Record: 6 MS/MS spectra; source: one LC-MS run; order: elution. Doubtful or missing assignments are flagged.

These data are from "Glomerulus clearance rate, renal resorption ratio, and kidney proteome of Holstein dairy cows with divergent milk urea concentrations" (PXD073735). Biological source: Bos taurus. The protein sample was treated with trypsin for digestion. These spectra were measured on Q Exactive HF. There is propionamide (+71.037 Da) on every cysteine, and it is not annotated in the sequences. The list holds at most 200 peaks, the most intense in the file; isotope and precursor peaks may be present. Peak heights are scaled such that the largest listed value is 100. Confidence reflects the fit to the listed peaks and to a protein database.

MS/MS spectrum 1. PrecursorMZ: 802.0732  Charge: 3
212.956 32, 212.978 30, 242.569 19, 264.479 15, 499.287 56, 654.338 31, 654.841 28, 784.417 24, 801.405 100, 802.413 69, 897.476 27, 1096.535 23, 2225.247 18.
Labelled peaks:
  499.287 y5
  654.338 y17++
  654.841 y17++ iso1
  897.476 y11
  1096.535 b14
Peptide call: KTGSPGGPGVGGGSPGGGAAGGGGGLPPSAK isolated at M+1 (confidence 0.60)

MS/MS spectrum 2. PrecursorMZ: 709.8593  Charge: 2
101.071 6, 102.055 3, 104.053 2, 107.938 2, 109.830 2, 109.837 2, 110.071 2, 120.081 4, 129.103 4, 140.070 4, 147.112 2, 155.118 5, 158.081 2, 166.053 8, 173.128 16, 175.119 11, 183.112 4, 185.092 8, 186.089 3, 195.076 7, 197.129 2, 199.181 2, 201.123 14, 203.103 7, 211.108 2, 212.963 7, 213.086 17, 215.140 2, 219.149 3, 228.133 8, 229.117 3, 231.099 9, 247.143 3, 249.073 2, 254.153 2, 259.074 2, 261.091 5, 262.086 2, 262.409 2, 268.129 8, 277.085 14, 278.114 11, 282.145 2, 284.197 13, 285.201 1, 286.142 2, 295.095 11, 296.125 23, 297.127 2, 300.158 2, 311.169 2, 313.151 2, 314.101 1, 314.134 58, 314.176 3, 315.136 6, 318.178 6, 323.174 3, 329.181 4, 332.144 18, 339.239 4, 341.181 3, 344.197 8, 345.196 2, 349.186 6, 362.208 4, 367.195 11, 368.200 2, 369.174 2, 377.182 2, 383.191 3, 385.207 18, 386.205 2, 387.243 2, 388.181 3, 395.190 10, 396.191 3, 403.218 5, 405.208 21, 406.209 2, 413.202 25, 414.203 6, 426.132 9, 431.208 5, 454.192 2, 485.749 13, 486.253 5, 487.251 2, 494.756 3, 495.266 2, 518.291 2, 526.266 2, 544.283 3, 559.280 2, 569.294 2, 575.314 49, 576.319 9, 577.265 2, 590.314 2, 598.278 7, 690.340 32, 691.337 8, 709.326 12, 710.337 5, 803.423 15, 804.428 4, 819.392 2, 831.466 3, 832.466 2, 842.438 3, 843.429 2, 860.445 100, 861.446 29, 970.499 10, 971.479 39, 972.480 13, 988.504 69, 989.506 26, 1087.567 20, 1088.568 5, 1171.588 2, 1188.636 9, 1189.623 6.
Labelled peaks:
  860.445 y8
  988.504 y9
  314.134 b3-H2O
  575.314 y5
  971.479 y9-NH3
  690.340 y6
  861.446 y8 iso1
  989.506 y9 iso1
  413.202 b4-H2O
  405.208 y3
  1087.567 y10
  332.144 b3
  213.086 b2-H2O
  173.128 internal TV-CO
  803.423 y7
  201.123 internal TV
  485.749 y9-H2O++
  972.480 y9-NH3 iso1
  175.119 y1
  970.499 y9-H2O
  231.099 b2
  576.319 y5 iso1
  228.133 internal VQ
  203.103 a2
  598.278 b6-H2O
  315.136 b3-H2O iso1
  101.071 Q immonium
  318.178 y2
  414.203 b4-H2O iso1
  403.218 a4
  1088.568 y10 iso1
  431.208 b4
  486.253 y9-H2O++ iso1
  329.181 internal TVQ
  804.428 y7 iso1
  183.112 internal TV-H2O
  102.055 a1
  544.283 y10++
  494.756 y9++
  388.181 y3-NH3
  842.438 y8-H2O
  229.117 internal LD
  186.089 internal QG
  386.205 internal TVQG
  518.291 y4
  406.209 y3 iso1
  1171.588 y11-NH3
  311.169 internal TVQ-H2O
  843.429 y8-NH3
Peptide call: ETTVQGLDGLSE(+14.02)R (confidence 0.90)
Theoretical neutral mass: 1417.7049 Da
Error: -0.6 ppm
Order not shown by the fragments: E1-T2

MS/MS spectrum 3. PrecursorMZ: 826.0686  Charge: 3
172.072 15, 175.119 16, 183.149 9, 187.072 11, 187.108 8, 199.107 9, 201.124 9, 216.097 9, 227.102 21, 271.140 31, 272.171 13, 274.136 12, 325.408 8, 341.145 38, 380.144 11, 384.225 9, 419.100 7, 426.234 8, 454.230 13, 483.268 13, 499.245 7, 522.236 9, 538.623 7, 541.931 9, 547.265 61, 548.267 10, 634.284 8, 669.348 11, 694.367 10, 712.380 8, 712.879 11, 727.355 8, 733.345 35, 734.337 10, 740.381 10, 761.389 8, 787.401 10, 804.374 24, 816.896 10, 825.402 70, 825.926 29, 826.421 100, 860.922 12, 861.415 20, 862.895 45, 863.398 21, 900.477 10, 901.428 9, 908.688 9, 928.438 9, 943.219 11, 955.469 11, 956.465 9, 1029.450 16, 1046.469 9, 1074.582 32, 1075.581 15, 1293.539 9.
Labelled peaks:
  547.265 y5
  733.345 y6
  271.140 b3
  175.119 y1
  172.072 b2
  483.268 y5-CH4SO
  274.136 y5++
  669.348 y6-CH4SO
  955.469 y9-CH4SO
  740.381 y7-CH4SO
  548.267 y5 iso1
  928.438 b10
  384.225 b4
  216.097 internal SGA
  956.465 y9-CH4SO iso1
Peptide call: GNVLEGGDVSGALCLSQAWPGM(+15.99)AR isolated at M+1 (confidence 0.60); alternatively GNVLEGGDVSGALCLSQAWP(+15.99)GMAR isolated at M+1 (confidence 0.30)

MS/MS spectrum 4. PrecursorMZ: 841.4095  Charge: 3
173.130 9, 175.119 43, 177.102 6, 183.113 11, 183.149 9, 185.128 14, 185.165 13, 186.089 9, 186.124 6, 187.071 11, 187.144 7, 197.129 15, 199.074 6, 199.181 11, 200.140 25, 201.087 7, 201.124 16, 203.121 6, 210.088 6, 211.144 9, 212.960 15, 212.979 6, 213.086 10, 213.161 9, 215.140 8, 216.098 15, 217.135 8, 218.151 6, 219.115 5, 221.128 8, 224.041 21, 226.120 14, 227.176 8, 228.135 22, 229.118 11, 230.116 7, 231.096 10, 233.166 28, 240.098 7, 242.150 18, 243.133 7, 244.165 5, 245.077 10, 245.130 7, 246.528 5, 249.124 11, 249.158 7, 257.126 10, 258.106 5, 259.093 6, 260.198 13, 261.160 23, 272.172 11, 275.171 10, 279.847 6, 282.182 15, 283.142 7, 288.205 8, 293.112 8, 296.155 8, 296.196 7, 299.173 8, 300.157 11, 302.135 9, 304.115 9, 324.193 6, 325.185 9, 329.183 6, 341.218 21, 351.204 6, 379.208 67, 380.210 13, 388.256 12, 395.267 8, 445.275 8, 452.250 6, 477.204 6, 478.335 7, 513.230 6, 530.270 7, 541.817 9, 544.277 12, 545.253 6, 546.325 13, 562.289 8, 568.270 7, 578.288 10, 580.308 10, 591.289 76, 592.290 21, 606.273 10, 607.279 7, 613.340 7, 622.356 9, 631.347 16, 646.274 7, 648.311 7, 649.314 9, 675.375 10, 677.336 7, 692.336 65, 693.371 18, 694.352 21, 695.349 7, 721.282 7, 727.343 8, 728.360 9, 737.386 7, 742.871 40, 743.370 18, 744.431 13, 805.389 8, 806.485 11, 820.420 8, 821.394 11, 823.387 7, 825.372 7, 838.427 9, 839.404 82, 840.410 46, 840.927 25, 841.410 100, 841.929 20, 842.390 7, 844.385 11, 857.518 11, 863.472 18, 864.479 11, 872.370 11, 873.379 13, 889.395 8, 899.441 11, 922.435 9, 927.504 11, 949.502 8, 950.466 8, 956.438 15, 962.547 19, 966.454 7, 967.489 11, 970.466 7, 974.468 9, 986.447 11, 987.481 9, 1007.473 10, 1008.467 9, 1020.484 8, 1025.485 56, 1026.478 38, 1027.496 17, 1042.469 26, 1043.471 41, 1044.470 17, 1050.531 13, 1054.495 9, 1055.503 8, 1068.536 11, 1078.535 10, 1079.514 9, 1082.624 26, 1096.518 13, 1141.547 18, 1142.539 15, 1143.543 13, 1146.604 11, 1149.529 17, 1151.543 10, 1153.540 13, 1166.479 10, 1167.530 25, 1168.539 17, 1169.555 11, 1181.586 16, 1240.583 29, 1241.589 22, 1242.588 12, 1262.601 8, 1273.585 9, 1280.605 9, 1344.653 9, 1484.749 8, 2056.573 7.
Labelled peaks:
  841.410 y7 iso2
  839.404 y7
  591.289 y5
  379.208 y3
  692.336 y6
  1025.485 y8
  840.410 y7 iso1
  175.119 y1
  1240.583 y10
  233.166 a2
  261.160 b2
  1241.589 y10 iso1
  592.290 y5 iso1
  380.210 y3 iso1
  1096.518 b9
  1153.540 y9
  544.277 b5-H2O
  1242.588 y10 iso2
  821.394 y7-H2O
  1007.473 y8-H2O
  675.375 b6
  302.135 internal TEA
  838.427 b7
  562.289 b5
  820.420 b7-H2O
  568.270 y9-H2O++
  677.336 y11++
  329.183 internal LSQ
  477.204 y4-NH3
Peptide call: LFTEALYEEALSQWFTPDGFR isolated at M+2 (confidence 0.99)
Theoretical neutral mass: 2519.2009 Da
Order not shown by the fragments: L1-F2, T3-A5, P17-D18, G19-F20

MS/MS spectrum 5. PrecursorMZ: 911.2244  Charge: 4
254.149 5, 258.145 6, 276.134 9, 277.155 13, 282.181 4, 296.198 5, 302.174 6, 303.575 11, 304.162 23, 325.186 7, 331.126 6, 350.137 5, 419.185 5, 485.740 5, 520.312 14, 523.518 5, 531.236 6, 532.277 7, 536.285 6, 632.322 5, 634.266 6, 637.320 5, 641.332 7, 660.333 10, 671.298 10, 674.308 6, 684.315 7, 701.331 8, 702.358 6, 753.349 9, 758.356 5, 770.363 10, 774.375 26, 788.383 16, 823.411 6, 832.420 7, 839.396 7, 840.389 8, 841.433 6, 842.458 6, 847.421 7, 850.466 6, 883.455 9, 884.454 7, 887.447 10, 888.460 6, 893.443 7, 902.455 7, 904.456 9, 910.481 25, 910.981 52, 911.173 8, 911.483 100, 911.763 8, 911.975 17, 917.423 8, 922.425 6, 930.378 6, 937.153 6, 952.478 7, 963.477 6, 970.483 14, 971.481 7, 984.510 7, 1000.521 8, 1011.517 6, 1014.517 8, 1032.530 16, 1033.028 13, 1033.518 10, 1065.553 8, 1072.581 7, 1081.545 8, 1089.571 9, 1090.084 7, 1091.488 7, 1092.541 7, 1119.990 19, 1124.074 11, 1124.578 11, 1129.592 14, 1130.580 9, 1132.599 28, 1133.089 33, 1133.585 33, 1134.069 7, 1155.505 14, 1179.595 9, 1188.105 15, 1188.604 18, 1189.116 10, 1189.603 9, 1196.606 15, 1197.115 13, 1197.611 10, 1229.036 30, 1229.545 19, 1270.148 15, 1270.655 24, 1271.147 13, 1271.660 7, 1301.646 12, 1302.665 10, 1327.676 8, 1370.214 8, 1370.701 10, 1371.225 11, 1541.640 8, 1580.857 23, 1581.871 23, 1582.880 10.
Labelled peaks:
  1132.599 y19++
  774.375 y6
  1270.655 y21++ iso1
  1581.871 y13 iso1
  304.162 y2
  1580.857 y13
  1188.604 y20-NH3++ iso1
  788.383 b8
  1032.530 y17++
  1196.606 y20++
  1270.148 y21++
  1188.105 y20-NH3++
  1129.592 y9
  970.483 b10-H2O
  1033.028 y17++ iso1
  1271.147 y21++ iso2
  1197.115 y20++ iso1
  1124.578 y19-NH3++ iso1
  1124.074 y19-NH3++
  1189.116 y20-NH3++ iso2
  671.298 b7-H2O
  887.447 y7
  660.333 y5
  1582.880 y13 iso2
  770.363 b8-H2O
  1197.611 y20++ iso2
  883.455 b9-H2O
  276.134 internal FQ
  1370.214 y23++
  1271.660 y21++ iso3
  884.454 b9-H2O iso1
  1134.069 b21-H2O++
  532.277 y4
  971.481 b10-H2O iso1
  984.510 y25+++
  331.126 internal TND
  850.466 y14-H2O++
  531.236 b5
  302.174 b3
  258.145 internal SAV
  419.185 y3
Peptide call: SITNDSAVLSLFQSINTMHPQLLELLNQLDER isolated at M+2 (confidence 0.99)
Theoretical neutral mass: 3638.8614 Da
Order not shown by the fragments: S1-T3, N4-D5, S6-A7, S10-L11, S14-I15, N16-H19, P20-L23, E24-L25, E31-R32

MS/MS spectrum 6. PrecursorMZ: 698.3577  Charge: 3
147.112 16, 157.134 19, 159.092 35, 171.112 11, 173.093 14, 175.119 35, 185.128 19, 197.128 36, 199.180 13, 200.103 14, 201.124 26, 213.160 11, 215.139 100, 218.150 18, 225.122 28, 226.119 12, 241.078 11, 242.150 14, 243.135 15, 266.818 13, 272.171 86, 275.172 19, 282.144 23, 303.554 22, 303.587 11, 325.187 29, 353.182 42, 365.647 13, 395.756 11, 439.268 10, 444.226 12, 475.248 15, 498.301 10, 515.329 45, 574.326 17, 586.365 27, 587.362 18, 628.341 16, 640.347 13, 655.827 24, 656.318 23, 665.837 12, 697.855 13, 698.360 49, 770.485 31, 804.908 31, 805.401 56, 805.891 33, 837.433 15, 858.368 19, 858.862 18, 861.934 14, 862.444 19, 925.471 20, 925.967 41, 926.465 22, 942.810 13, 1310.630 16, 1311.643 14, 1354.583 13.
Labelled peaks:
  215.139 a2
  805.401 y16++
  698.360 prec+++
  353.182 b4-H2O
  925.967 y19++
  225.122 b2-H2O
  201.124 y2-NH3
  282.144 b3-H2O
  656.318 y13++
  926.465 y19++ iso1
  275.172 y3
  218.150 y2
  574.326 y6
  147.112 y1
  243.135 b2
  475.248 y5
  861.934 y17++
  242.150 internal IGA
Peptide call: EIGAIAQVHAEN(+0.98)GDLVAEGAK (confidence 0.60); alternatively EIGAIAQ(+0.98)VHAENGDLVAEGAK (confidence 0.25)